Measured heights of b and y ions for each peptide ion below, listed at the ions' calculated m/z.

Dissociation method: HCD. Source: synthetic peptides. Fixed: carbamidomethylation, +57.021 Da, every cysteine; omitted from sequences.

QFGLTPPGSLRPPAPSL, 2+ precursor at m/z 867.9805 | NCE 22
* mass=219.1339, height=1 = y2
* mass=276.1343, height=7 = b2
* mass=316.1867, height=5 = y3
* mass=333.1557, height=6 = b3
* mass=446.2398, height=10 = b4
* mass=546.3140, height=2 = y11++
* mass=547.2875, height=28 = b5
* mass=581.3293, height=7 = y6
* mass=594.8404, height=73 = y12++
* mass=644.3402, height=1 = b6
* mass=645.3643, height=5 = y13++
* mass=710.3908, height=1 = b14++
* mass=730.4170, height=1 = y15++
* mass=737.4304, height=3 = y7
* mass=741.3930, height=1 = b7
* mass=758.9172, height=1 = b15++
* mass=798.4145, height=1 = b8
* mass=802.4332, height=1 = b16++
* mass=803.9512, height=1 = y16++
* mass=885.4465, height=1 = b9
* mass=937.5466, height=1 = y9
* mass=994.5680, height=2 = y10
* mass=998.5306, height=1 = b10
* mass=1091.6207, height=10 = y11
* mass=1154.6317, height=3 = b11
* mass=1188.6736, height=100 = y12
* mass=1289.7212, height=16 = y13
* mass=1402.8053, height=2 = y14
* mass=1419.7743, height=2 = b14
* mass=1459.8268, height=4 = y15

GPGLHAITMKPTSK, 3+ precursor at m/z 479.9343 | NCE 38
* mass=147.1128, height=22 = y1
* mass=155.0815, height=29 = b2
* mass=212.1030, height=19 = b3
* mass=216.6263, height=6 = y4++
* mass=234.1448, height=39 = y2
* mass=335.1925, height=24 = y3
* mass=396.7178, height=3 = y7++
* mass=432.2453, height=100 = y4
* mass=462.2459, height=13 = b5
* mass=533.2831, height=19 = b6
* mass=557.3079, height=15 = y10++
* mass=560.3402, height=19 = y5
* mass=642.3607, height=7 = y12++
* mass=646.3450, height=10 = b13++
* mass=646.3671, height=10 = b7
* mass=691.3807, height=14 = y6
* mass=747.4148, height=7 = b8
* mass=792.4284, height=22 = y7
* mass=878.4553, height=3 = b9
* mass=905.5125, height=18 = y8
* mass=976.5496, height=14 = y9

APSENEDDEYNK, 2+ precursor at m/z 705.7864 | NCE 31
* mass=147.1128, height=13 = y1
* mass=169.0972, height=22 = b2
* mass=256.1292, height=9 = b3
* mass=261.1557, height=28 = y2
* mass=385.1718, height=13 = b4
* mass=424.2191, height=10 = y3
* mass=553.2617, height=9 = y4
* mass=668.2886, height=12 = y5
* mass=670.2679, height=100 = y11++
* mass=783.3156, height=16 = y6
* mass=912.3582, height=16 = y7
* mass=1026.4010, height=33 = y8
* mass=1155.4436, height=21 = y9
* mass=1242.4757, height=56 = y10

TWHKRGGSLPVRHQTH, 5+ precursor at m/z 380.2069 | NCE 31
* mass=129.0659, height=5 = y2++
* mass=156.0768, height=100 = y1
* mass=213.1002, height=1 = b3++
* mass=256.1418, height=1 = b6+++
* mass=257.1244, height=10 = y2
* mass=288.1343, height=5 = b2
* mass=292.1596, height=20 = y7+++
* mass=339.6751, height=5 = y5++
* mass=374.2052, height=3 = b10+++
* mass=385.1830, height=3 = y3
* mass=389.2094, height=17 = y6++
* mass=407.2280, height=1 = b11+++
* mass=412.2197, height=2 = b7++
* mass=425.1932, height=2 = b3
* mass=437.7357, height=48 = y7++
* mass=455.7357, height=11 = b8++
* mass=491.6113, height=6 = y13+++
* mass=494.2778, height=1 = y8++
* mass=512.2778, height=3 = b9++
* mass=522.2419, height=3 = y4
* mass=537.2976, height=6 = y14+++
* mass=678.3430, height=4 = y5
* mass=777.4114, height=2 = y6
* mass=874.4642, height=1 = y7

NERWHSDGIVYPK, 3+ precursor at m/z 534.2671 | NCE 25
* mass=147.1128, height=9 = y1
* mass=244.0928, height=2 = b2
* mass=244.1656, height=63 = y2
* mass=362.1697, height=49 = b5++
* mass=405.6857, height=30 = b6++
* mass=407.2289, height=12 = y3
* mass=463.1992, height=34 = b7++
* mass=491.7099, height=19 = b8++
* mass=506.2973, height=14 = y4
* mass=508.2640, height=3 = y9++
* mass=548.2520, height=57 = b9++
* mass=586.2732, height=7 = b4
* mass=597.7861, height=100 = b10++
* mass=676.4028, height=23 = y6
* mass=679.3178, height=57 = b11++
* mass=723.3322, height=10 = b5
* mass=727.8442, height=2 = b12++
* mass=791.4298, height=28 = y7
* mass=878.4618, height=36 = y8
* mass=1194.5651, height=3 = b10

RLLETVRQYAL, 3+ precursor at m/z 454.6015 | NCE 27
* mass=132.1019, height=29 = y1
* mass=203.1390, height=5 = y2
* mass=256.6632, height=1 = b4++
* mass=270.1924, height=1 = b2
* mass=307.1870, height=1 = b5++
* mass=383.2765, height=3 = b3
* mass=434.7718, height=5 = b7++
* mass=498.8011, height=39 = b8++
* mass=512.3191, height=4 = b4
* mass=580.3328, height=76 = b9++
* mass=613.3668, height=2 = b5
* mass=615.8513, height=100 = b10++
* mass=650.3621, height=2 = y5
* mass=712.4352, height=1 = b6
* mass=749.4304, height=1 = y6
* mass=850.4781, height=1 = y7

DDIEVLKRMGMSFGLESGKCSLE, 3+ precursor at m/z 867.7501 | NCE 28
* mass=148.0604, height=73 = y1
* mass=231.0612, height=26 = b2
* mass=261.1445, height=60 = y2
* mass=344.1452, height=54 = b3
* mass=473.1878, height=100 = b4
* mass=485.2718, height=13 = b8++
* mass=508.2072, height=19 = y4
* mass=572.2562, height=52 = b5
* mass=685.3403, height=14 = b6
* mass=688.3391, height=24 = b12++
* mass=693.3236, height=32 = y6
* mass=761.8733, height=26 = b13++
* mass=780.3557, height=57 = y7
* mass=846.9260, height=34 = b15++
* mass=894.9075, height=28 = y16++
* mass=909.3982, height=47 = y8
* mass=911.4473, height=70 = b16++
* mass=954.9633, height=20 = b17++
* mass=958.9550, height=46 = y17++
* mass=969.5364, height=10 = b8
* mass=1015.4970, height=74 = y18++
* mass=1047.5216, height=77 = b19++
* mass=1065.0312, height=39 = y19++
* mass=1079.5038, height=33 = y10
* mass=1129.5525, height=40 = y20++
* mass=1171.0529, height=28 = b21++
* mass=1227.5950, height=24 = b22++